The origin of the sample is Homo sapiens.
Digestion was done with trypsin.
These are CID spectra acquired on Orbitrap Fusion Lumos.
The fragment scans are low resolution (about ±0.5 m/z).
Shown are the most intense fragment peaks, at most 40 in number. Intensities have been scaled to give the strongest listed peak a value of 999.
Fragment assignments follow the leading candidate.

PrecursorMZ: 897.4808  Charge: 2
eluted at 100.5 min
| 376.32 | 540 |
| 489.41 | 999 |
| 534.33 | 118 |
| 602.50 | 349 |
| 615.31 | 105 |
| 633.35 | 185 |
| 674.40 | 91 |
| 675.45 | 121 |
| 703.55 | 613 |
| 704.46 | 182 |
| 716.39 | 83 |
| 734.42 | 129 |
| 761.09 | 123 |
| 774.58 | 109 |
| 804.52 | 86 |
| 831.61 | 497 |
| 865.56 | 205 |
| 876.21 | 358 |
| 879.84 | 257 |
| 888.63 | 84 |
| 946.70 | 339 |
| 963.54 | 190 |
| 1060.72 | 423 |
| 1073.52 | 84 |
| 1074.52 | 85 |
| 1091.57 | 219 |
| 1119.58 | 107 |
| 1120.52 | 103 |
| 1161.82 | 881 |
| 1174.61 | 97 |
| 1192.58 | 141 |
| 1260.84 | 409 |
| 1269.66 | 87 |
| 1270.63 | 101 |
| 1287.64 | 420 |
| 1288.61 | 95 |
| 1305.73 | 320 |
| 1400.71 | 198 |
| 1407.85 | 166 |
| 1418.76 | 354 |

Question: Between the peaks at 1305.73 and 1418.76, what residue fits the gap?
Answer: A residue mass of 113.08, that of leucine or isoleucine (L/I), matches the observed gap of 113.03.

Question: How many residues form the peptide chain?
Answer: 15 amino acid residues.

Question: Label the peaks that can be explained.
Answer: 376.32 y1, 489.41 y2, 602.50 y3, 703.55 y4, 774.58 y5, 831.61 y6, 946.70 y7, 1060.72 y8, 1161.82 y9, 1260.84 y10, 1407.85 y11, 761.09 y12 2+, 804.52 y13 2+, 534.33 b5, 633.35 b6, 734.42 b7, 963.54 b9, 1091.57 b11, 1192.58 b12, 1305.73 b13, 1418.76 b14, 615.31 b6-H2O, 716.39 b7-H2O, 1073.52 b11-H2O, 1074.52 b11-NH3, 1174.61 b12-H2O, 1287.64 b13-H2O, 1400.71 b14-H2O, 888.63 precursor-H2O 2+

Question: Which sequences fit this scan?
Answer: DASLM(ox)VTNDGATILK(tmt)
How sure: 0.99

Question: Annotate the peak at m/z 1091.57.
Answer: m/z 1091.57 = b11; the first 11 residues (DASLMVTNDGA), charge 1+.